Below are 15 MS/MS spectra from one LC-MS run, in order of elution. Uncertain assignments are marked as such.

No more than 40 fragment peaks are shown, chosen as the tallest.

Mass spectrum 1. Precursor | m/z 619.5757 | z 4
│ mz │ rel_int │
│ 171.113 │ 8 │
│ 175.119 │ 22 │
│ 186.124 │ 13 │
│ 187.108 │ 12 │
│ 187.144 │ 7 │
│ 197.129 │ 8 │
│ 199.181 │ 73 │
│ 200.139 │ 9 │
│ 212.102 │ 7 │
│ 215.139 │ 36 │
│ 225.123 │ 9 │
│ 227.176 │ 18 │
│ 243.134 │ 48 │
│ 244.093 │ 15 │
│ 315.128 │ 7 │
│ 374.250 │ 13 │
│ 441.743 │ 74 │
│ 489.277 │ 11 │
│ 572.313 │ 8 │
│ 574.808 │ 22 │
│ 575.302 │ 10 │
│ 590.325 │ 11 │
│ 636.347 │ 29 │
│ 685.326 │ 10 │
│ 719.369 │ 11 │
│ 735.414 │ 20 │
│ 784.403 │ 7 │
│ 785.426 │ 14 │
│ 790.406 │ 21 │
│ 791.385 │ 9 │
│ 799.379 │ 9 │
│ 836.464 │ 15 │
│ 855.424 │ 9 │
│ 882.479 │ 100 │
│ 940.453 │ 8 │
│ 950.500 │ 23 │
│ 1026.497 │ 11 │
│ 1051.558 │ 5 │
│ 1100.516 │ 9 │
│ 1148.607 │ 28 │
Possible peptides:
* LIGDAAKNQVAMNPTNTVFDAKR isolated at M+1 (medium, 65%)
* LIGDAAKN(+0.98)QVAMNPTNTVFDAKR (very low, 10%)
* LIGDAAKNQVAMN(+0.98)PTNTVFDAKR (very low, 10%)
Assigned peaks, assuming the first: 199.181 (a2), 636.347 (y5), 1148.607 (y10), 950.500 (y8), 574.808 (y10 2+), 175.119 (y1), 735.414 (y6), 227.176 (b2), 244.093 (internal-GDA), 836.464 (y7), 374.250 (y3), 489.277 (y4), 315.128 (internal-GDAA), 1051.558 (y9)

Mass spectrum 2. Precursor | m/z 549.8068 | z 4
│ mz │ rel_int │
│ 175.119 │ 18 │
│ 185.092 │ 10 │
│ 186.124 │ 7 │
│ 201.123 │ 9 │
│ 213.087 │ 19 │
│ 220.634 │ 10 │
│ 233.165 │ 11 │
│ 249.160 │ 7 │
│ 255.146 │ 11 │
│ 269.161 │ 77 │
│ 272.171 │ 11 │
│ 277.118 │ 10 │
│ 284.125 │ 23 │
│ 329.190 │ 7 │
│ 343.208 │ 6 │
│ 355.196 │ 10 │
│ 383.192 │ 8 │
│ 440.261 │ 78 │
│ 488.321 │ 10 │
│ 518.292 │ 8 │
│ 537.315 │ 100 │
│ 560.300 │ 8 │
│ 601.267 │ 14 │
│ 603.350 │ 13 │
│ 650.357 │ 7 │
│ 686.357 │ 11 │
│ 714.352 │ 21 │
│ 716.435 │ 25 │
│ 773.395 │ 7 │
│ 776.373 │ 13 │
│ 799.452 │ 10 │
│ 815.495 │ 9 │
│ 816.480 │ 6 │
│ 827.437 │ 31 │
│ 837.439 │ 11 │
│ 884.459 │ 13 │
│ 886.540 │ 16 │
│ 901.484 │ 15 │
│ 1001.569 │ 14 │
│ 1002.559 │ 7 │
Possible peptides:
* TRDNNLLGKFELSGIPPAPR isolated at M+1 (high, 99%)
Stretches of unproven order: T1-N5, K9-I15
Assigned peaks: 537.315 (y5), 440.261 (y4), 269.161 (y5 2+), 827.437 (b7), 714.352 (b6), 175.119 (y1), 601.267 (b5), 884.459 (b8), 272.171 (y2), 686.357 (a6), 255.146 (y2-NH3), 355.196 (internal-SGIP), 277.118 (internal-FE), 220.634 (y4 2+), 201.123 (internal-LS), 186.124 (internal-GK), 343.208 (y3)

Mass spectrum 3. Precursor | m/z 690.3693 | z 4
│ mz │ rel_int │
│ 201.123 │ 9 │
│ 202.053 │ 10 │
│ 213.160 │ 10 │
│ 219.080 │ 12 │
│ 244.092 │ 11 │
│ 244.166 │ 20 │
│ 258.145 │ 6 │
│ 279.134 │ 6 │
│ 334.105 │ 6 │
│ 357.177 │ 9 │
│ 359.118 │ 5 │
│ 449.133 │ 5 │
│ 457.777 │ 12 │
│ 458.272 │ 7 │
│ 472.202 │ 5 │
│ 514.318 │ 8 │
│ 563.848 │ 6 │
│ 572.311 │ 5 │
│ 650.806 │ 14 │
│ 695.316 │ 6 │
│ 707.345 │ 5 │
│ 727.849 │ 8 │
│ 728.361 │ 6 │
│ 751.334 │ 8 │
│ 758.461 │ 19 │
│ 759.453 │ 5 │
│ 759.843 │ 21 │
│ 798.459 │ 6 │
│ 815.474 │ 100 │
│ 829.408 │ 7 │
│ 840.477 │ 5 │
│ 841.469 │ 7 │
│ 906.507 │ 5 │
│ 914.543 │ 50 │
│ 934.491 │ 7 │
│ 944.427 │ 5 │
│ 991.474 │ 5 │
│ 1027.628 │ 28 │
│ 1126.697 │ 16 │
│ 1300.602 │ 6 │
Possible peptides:
* AM(+15.99)DDAGLQKSQIDEIVLVGGSTRIPK isolated at M+1 (fairly high, 90%)
Stretches of unproven order: A1-M2, A5-K9, S10-D13, G20-I24, P25-K26
Assigned peaks: 815.474 (y8), 914.543 (y9), 1027.628 (y10), 759.843 (b14 2+), 244.166 (y2), 758.461 (y7), 1126.697 (y11), 219.080 (b2), 457.777 (y9 2+), 244.092 (internal-DAG), 213.160 (internal-IV), 357.177 (internal-QID), 514.318 (y10 2+), 751.334 (b14-NH3 2+), 458.272 (internal-STRI), 563.848 (y11 2+), 695.316 (b13 2+), 334.105 (b3), 449.133 (b4), 359.118 (internal-DDAG), 906.507 (y17 2+)

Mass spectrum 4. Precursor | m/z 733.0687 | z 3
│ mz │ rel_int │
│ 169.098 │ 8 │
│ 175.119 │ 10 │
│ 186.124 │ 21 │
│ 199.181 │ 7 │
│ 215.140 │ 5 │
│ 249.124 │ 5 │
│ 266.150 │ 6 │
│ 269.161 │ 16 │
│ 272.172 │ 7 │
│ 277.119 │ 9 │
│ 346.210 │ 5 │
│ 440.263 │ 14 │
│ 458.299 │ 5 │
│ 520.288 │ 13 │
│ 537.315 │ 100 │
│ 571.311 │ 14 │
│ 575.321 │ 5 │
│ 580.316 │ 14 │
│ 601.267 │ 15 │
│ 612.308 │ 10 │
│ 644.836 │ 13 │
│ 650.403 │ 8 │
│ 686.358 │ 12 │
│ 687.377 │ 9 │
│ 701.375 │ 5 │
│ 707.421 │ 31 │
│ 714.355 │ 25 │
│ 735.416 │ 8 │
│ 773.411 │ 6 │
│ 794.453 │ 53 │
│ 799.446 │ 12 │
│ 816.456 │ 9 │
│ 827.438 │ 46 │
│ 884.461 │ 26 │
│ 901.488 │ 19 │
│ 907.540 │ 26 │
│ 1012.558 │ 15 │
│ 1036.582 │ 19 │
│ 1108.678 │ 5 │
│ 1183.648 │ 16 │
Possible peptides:
* TRDNNLLGKFELSGIPPAPR isolated at M+2 (high, 99%)
Stretches of unproven order: T1-N5, P17-A18
Assigned peaks: 537.315 (y5), 794.453 (y8), 827.438 (b7), 707.421 (y7), 884.461 (b8), 907.540 (y9), 714.355 (b6), 186.124 (internal-GK), 1036.582 (y10), 269.161 (y5 2+), 1183.648 (y11), 1012.558 (b9), 601.267 (b5), 571.311 (b10-H2O 2+), 580.316 (b10 2+), 440.263 (y4), 520.288 (y5-NH3), 644.836 (b11 2+), 799.446 (a7), 686.358 (a6), 175.119 (y1), 277.119 (internal-FE), 650.403 (y6), 169.098 (internal-PA), 272.172 (y2), 266.150 (internal-PPA), 773.411 (b14 2+), 249.124 (internal-FE-CO), 701.375 (b12 2+)

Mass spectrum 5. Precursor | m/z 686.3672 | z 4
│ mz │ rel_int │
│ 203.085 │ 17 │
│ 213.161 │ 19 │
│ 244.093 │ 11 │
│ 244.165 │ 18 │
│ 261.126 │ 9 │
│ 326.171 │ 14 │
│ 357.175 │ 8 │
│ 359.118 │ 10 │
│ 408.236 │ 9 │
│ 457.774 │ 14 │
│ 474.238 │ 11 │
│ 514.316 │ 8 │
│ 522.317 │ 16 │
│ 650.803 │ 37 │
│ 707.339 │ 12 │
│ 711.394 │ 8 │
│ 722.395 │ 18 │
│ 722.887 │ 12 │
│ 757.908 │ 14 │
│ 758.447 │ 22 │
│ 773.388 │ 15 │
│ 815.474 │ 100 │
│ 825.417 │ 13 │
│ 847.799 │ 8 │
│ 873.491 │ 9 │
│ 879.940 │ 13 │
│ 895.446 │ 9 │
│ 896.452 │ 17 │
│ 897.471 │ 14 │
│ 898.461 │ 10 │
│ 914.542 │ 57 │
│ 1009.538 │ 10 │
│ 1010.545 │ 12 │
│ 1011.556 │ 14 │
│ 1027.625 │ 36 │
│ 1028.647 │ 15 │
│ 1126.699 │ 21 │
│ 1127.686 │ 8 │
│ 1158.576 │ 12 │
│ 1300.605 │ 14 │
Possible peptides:
* AMDDAGLQKSQIDEIVLVGGSTRIPK isolated at M+1 (medium, 80%)
Assigned peaks: 815.474 (y8), 914.542 (y9), 1027.625 (y10), 758.447 (y7), 1126.699 (y11), 213.161 (internal-IV), 244.165 (y2), 203.085 (b2), 457.774 (y9 2+), 244.093 (internal-DAG), 359.118 (internal-DDAG), 408.236 (y8 2+), 514.316 (y10 2+), 357.175 (internal-QID)

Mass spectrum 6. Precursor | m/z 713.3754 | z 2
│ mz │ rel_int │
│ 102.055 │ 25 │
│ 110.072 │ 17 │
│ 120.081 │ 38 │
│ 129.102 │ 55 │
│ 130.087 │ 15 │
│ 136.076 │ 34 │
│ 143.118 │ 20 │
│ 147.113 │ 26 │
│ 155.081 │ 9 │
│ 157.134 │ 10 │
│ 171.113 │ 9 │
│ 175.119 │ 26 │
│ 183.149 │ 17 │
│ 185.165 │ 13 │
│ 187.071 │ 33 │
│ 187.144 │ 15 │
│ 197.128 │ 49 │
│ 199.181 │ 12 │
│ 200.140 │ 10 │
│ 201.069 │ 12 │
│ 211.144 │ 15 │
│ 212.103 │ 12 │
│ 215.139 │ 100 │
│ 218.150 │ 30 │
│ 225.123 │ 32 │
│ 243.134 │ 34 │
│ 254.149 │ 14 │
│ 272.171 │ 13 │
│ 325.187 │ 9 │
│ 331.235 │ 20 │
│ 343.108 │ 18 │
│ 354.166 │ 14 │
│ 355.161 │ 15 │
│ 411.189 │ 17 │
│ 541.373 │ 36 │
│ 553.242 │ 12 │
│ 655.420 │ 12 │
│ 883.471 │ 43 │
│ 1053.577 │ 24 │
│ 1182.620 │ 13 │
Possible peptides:
* ELEGIC(+125.05)NPIIAK isolated at M+1 (medium, 75%)
* ELEGLC(+125.05)NPIIAK isolated at M+1 (very low, 20%)
These differ only by I and L, which have the same mass.
Assigned peaks, assuming the first: 215.139 (a2), 129.102 (y1-H2O), 883.471 (y7), 541.373 (y5), 243.134 (b2), 187.071 (internal-EG), 225.123 (b2-H2O), 218.150 (y2), 147.113 (y1), 102.055 (a1), 1053.577 (y9), 143.118 (internal-GI-CO), 331.235 (y3), 343.108 (internal-C(+125.05)N), 183.149 (internal-PI-CO), 411.189 (b4-H2O), 130.087 (y1-NH3), 211.144 (internal-PI), 354.166 (b3-H2O), 1182.620 (y10), 553.242 (internal-IC(+125.05)NP), 212.103 (internal-NP), 655.420 (y6), 200.140 (y2-H2O), 171.113 (internal-GI), 325.187 (internal-NPI)

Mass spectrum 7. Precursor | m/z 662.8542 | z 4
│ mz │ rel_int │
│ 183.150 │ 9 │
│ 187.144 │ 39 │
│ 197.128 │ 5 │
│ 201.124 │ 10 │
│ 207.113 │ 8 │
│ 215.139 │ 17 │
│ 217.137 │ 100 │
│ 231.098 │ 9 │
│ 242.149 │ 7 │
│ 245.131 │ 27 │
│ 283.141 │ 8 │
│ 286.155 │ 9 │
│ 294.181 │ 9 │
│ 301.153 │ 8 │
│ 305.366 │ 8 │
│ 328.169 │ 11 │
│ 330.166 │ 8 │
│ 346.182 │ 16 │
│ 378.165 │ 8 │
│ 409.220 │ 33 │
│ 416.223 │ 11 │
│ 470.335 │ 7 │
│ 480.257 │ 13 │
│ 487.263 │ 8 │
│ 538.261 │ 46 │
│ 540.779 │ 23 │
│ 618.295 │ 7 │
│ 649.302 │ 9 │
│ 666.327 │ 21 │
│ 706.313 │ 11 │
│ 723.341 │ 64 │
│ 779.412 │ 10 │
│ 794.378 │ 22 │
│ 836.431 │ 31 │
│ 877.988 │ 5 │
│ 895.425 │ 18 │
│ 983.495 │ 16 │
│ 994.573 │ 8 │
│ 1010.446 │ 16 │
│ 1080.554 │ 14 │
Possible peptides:
* MVTVDGRPIKLQIWDTAGQESFR isolated at M+1 (fairly high, 85%)
Stretches of unproven order: M1-W14, G18-Q19, S21-R23
Assigned peaks: 723.341 (y6), 538.261 (y4), 409.220 (y3), 794.378 (y7), 895.425 (y8), 1010.446 (y9), 706.313 (y6-NH3)

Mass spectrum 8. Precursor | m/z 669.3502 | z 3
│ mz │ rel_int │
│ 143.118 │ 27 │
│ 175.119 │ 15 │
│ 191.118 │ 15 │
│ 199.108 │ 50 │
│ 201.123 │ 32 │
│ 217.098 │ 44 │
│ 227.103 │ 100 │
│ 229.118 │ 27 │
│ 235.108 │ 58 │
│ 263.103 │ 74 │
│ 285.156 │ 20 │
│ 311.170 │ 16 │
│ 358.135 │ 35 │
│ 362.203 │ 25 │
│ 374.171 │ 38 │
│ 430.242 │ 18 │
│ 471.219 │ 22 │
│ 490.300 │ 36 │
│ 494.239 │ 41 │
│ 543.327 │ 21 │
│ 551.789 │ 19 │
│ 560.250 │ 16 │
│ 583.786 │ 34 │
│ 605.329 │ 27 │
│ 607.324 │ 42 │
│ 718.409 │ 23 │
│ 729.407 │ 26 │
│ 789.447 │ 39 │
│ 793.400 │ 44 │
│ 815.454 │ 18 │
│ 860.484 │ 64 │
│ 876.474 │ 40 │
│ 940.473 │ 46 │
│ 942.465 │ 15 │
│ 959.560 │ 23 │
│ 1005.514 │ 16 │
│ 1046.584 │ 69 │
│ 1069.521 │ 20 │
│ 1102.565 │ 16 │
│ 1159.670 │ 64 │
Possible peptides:
* FDIDAN(+0.98)GILSVAAIDKGTGK (medium, 75%)
* FDIDANGILSVAAIDKGTGK isolated at M+1 (very low, 10%)
The 1 Da shift has two readings: isotope or deamidation.
Assigned peaks, assuming the first: 263.103 (b2), 1046.584 (y11), 860.484 (y9), 1159.670 (y12), 235.108 (a2), 789.447 (y8), 490.300 (y5), 605.329 (y6), 362.203 (y4), 718.409 (y7), 959.560 (y10), 942.465 (b9-H2O)

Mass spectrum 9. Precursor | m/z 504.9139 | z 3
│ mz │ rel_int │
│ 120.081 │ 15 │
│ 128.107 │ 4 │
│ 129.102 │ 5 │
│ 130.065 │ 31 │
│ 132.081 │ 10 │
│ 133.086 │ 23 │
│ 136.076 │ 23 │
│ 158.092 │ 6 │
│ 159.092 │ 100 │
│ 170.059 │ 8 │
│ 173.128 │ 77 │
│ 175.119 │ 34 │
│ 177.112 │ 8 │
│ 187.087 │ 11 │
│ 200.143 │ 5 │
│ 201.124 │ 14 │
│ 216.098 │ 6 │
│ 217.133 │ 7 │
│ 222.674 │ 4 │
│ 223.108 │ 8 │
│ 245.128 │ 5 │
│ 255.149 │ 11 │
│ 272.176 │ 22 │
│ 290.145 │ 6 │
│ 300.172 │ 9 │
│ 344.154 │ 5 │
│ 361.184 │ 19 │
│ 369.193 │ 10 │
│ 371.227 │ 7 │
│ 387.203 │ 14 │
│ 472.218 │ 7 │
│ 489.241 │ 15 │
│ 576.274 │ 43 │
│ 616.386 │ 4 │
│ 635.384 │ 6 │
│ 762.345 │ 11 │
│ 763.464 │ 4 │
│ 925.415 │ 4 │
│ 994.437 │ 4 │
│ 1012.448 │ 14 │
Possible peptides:
* SIWLSYWSQADR isolated at M+1 (high, 99%)
Stretches of unproven order: S1-I2, Y6-W7
Assigned peaks: 159.092 (imm W), 173.128 (a2), 576.274 (y5), 175.119 (y1), 136.076 (imm Y), 272.176 (internal-IW-CO), 361.184 (y3), 489.241 (y4), 201.124 (b2), 1012.448 (y8), 387.203 (b3), 369.193 (b3-H2O), 300.172 (internal-IW), 472.218 (y4-NH3), 158.092 (y1-NH3), 290.145 (y2), 216.098 (internal-SQ), 344.154 (y3-NH3), 925.415 (y7), 994.437 (y8-H2O)

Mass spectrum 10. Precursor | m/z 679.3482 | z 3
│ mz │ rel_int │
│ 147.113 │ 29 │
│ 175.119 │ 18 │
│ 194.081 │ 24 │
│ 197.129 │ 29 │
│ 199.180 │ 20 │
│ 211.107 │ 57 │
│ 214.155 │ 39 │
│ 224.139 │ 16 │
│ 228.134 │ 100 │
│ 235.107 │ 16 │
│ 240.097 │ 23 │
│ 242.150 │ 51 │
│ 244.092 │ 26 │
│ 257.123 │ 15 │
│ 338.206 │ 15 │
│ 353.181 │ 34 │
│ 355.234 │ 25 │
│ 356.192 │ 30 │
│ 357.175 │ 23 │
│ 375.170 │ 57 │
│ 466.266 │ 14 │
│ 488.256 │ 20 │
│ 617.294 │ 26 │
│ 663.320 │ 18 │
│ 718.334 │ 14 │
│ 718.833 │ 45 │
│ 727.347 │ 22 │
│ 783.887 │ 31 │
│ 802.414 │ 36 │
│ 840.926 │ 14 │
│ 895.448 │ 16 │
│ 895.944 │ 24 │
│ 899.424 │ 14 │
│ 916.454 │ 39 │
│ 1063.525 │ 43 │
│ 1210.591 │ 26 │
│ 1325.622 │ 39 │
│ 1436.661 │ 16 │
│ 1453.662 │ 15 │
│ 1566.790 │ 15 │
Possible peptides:
* VQQLLQDFFNGKELC(+125.05)K isolated at M+1 (fairly high, 95%)
Stretches of unproven order: V1-Q2, G11-K12
Assigned peaks: 228.134 (b2), 375.170 (y2), 211.107 (b2-NH3), 242.150 (internal-QL), 718.833 (y11-NH3 2+), 1063.525 (y8), 916.454 (y7), 1325.622 (y10), 214.155 (internal-QL-CO), 802.414 (y6), 783.887 (y12 2+), 356.192 (b3), 147.113 (y1), 617.294 (y4), 244.092 (internal-QD), 1210.591 (y9), 355.234 (internal-QLL), 895.944 (y14-NH3 2+), 357.175 (internal-LQD), 727.347 (y11 2+), 488.256 (y3), 663.320 (y10 2+), 895.448 (y14-H2O 2+), 1436.661 (y11-NH3), 1453.662 (y11), 257.123 (internal-QQ), 899.424 (y7-NH3), 718.334 (y11-H2O 2+)

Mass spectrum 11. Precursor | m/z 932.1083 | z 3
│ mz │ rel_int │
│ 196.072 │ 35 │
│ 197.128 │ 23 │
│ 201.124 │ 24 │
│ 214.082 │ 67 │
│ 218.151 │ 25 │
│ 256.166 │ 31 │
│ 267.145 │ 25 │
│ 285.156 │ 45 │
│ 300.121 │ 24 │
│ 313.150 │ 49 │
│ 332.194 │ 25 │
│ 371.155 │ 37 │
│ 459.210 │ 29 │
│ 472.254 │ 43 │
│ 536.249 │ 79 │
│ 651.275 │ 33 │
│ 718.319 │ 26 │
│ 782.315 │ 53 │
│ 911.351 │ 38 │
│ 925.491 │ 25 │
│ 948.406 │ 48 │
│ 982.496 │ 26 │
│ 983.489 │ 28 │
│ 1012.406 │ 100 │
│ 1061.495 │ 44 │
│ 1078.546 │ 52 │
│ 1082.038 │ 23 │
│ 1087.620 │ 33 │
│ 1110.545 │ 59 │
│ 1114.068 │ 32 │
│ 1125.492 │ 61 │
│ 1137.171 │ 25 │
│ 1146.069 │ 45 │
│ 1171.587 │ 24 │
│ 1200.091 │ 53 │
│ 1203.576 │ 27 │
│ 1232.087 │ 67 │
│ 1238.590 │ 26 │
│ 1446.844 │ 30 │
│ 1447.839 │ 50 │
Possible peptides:
* GSSVGDAGGAADRVLNQLLTEMDGM(+15.99)NAK isolated at M+1 (high, 99%)
Stretches of unproven order: G1-V4, G9-A11, D12-Q17, G24-M25, A27-K28
Assigned peaks: 1012.406 (y9), 536.249 (y5), 214.082 (b3-H2O), 1232.087 (y24 2+), 1125.492 (y10), 1110.545 (y21 2+), 782.315 (y7), 1200.091 (y24-CH4SO 2+), 1078.546 (y21-CH4SO 2+), 313.150 (b4-H2O), 948.406 (y9-CH4SO), 1146.069 (y22 2+), 1061.495 (y10-CH4SO), 472.254 (y5-CH4SO), 911.351 (y8), 651.275 (y6), 1114.068 (y22-CH4SO 2+), 1203.576 (y23 2+), 1238.590 (y11), 982.496 (y17 2+), 718.319 (y7-CH4SO), 218.151 (y2), 332.194 (y3), 201.124 (y2-NH3), 1082.038 (y20 2+)

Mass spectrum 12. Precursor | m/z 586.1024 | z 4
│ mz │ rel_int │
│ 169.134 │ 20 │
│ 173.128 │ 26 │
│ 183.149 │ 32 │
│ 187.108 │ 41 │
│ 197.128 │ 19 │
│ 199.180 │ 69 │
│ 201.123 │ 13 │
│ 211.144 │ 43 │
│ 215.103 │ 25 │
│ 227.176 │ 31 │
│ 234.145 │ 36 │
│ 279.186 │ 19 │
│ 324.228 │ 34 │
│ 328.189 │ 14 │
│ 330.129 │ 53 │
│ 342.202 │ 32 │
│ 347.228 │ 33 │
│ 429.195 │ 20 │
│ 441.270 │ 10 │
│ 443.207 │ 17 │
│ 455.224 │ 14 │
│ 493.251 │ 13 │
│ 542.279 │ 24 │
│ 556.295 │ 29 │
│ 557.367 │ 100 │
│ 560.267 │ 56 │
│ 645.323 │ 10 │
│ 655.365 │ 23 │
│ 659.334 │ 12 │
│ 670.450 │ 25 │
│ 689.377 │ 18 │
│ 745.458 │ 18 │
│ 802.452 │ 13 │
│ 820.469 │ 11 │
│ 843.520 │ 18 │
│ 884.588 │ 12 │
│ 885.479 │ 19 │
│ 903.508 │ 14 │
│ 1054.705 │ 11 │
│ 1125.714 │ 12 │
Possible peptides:
* LIDVDVPVIGGHAGITILPLLSK isolated at M+1 (high, 99%)
Stretches of unproven order: P7-V8, I9-H12, A13-I15, T16-I17, P19-L20, S22-K23
Assigned peaks: 557.367 (y5), 199.180 (a2), 330.129 (internal-DVD), 211.144 (internal-LP), 187.108 (internal-DV-CO), 234.145 (y2), 324.228 (internal-ILP), 347.228 (y3), 342.202 (b3), 183.149 (internal-LP-CO), 227.176 (b2), 556.295 (b5), 173.128 (internal-LS-CO), 670.450 (y6), 215.103 (internal-DV), 655.365 (b6), 429.195 (internal-DVDV), 169.134 (internal-VP-CO), 197.128 (internal-VP), 279.186 (y5 2+), 745.458 (y15 2+), 843.520 (y17 2+), 328.189 (internal-IDV), 201.123 (internal-LS), 884.588 (y8), 1125.714 (y11), 441.270 (b4)

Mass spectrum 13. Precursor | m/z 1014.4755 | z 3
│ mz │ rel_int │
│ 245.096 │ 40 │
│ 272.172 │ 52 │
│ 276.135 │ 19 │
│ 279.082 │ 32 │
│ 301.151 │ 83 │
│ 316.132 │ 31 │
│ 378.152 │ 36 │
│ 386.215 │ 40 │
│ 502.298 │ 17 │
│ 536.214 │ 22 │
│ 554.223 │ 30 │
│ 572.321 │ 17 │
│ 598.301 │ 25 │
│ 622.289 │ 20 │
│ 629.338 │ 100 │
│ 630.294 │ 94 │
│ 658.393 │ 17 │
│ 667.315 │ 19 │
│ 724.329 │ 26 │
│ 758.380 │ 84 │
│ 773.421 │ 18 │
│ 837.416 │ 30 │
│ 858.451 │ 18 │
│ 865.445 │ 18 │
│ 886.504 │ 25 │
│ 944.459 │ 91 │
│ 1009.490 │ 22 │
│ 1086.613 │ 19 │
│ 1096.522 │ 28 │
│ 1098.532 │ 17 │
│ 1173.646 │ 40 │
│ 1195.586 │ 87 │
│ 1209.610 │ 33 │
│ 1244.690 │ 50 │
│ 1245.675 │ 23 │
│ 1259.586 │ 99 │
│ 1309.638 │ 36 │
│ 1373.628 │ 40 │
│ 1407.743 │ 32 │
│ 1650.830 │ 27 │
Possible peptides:
* NM(+15.99)ITGTSQADC(+125.05)AVLIIDSTTGGFEAGISK (low, 45%)
Assigned peaks: 1195.586 (y23-H2O 2+), 865.445 (y9)

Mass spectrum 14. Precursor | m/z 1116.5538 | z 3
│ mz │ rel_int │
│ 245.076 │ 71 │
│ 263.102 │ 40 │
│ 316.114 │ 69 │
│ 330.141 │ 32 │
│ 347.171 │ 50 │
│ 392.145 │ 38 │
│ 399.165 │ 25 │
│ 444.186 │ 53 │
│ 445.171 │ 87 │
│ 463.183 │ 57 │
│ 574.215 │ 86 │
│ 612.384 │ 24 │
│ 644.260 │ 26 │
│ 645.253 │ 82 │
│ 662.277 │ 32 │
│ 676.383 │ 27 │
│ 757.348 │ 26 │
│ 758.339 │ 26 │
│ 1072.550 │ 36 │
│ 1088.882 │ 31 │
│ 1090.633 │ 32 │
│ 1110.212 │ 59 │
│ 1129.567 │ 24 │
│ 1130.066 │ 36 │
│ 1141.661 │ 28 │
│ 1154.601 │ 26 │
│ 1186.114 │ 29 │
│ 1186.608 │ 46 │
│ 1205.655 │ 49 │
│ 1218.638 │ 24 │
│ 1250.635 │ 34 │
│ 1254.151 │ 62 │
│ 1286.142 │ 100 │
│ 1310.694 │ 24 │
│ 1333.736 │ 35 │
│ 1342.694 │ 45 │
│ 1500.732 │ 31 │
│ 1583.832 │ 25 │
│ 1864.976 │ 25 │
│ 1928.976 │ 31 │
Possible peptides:
* QAFDEAIAELDTLSEESYKDSTLIM(+15.99)QLLR isolated at M+2 (fairly high, 90%)
Stretches of unproven order: Q1-F3, D4-A6, D11-L13, S14-E16, S17-Y18, S21-I24, M25-R29
Assigned peaks: 1286.142 (y22 2+), 445.171 (b4-NH3), 574.215 (b5-NH3), 645.253 (b6-NH3), 245.076 (internal-DE), 316.114 (internal-DEA), 1254.151 (y22-CH4SO 2+), 1110.212 (parent-NH3 3+), 463.183 (internal-AFDE), 444.186 (b4-H2O), 347.171 (b3), 1205.655 (y10), 1186.608 (y20 2+ 13C), 1342.694 (y23 2+), 263.102 (internal-FD), 392.145 (internal-FDE), 1130.066 (y19 2+ 13C), 1333.736 (y11), 1250.635 (y21 2+), 662.277 (b6), 1090.633 (y9), 330.141 (b3-NH3), 1928.976 (y16), 1186.114 (y20 2+), 1141.661 (y10-CH4SO), 676.383 (y5), 757.348 (b7-H2O), 758.339 (b7-NH3), 644.260 (b6-H2O), 1583.832 (y13), 1864.976 (y16-CH4SO), 612.384 (y5-CH4SO), 1129.567 (y19 2+), 1310.694 (y23-CH4SO 2+), 1218.638 (y21-CH4SO 2+)

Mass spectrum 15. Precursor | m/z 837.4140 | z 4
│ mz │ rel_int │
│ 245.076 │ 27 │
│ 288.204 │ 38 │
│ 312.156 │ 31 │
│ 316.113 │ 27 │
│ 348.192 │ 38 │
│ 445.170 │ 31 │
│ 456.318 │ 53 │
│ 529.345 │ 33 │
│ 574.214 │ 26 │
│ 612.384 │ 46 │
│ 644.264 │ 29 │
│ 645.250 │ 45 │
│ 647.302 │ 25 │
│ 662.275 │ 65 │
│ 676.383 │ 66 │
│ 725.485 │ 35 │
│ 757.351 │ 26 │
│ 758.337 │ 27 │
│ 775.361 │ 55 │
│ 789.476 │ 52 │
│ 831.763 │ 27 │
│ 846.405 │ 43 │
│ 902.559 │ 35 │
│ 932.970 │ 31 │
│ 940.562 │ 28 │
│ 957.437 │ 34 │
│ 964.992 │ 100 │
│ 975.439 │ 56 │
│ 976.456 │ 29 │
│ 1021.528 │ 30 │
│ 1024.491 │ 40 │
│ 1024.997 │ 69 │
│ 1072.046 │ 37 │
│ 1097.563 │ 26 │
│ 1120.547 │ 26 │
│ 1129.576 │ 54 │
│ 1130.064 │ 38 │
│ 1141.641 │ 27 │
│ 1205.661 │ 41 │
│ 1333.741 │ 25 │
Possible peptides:
* QAFDEAIAELDTLSEESYKDSTLIM(+15.99)QLLR isolated at M+1 (high, 99%)
Stretches of unproven order: Q1-A6, S14-Y18, D20-T22, Q26-L27, L28-R29
Assigned peaks: 964.992 (y16 2+), 676.383 (y5), 662.275 (b6), 975.439 (b9), 775.361 (b7), 1129.576 (y19 2+), 789.476 (y6), 612.384 (y5-CH4SO), 645.250 (b6-NH3), 846.405 (b8), 1205.661 (y10), 288.204 (y2), 1072.046 (y18 2+), 902.559 (y7), 957.437 (b9-H2O), 529.345 (y4), 445.170 (b4-NH3), 1021.528 (y17 2+), 644.264 (b6-H2O), 245.076 (internal-DE), 758.337 (b7-NH3), 316.113 (internal-DEA), 1120.547 (y19-H2O 2+), 757.351 (b7-H2O), 574.214 (b5-NH3), 1097.563 (y19-CH4SO 2+), 1333.741 (y11)

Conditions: Sample conditions: organism: Mesotaenium endlicherianum; medium: Woods Hole medium; time: 23 days growth; setting: 22 °C, 70-80 µmol photons m-2 s-1. Protein digestion was performed with trypsin. Recorded with HCD fragmentation (instrument: Q Exactive HF).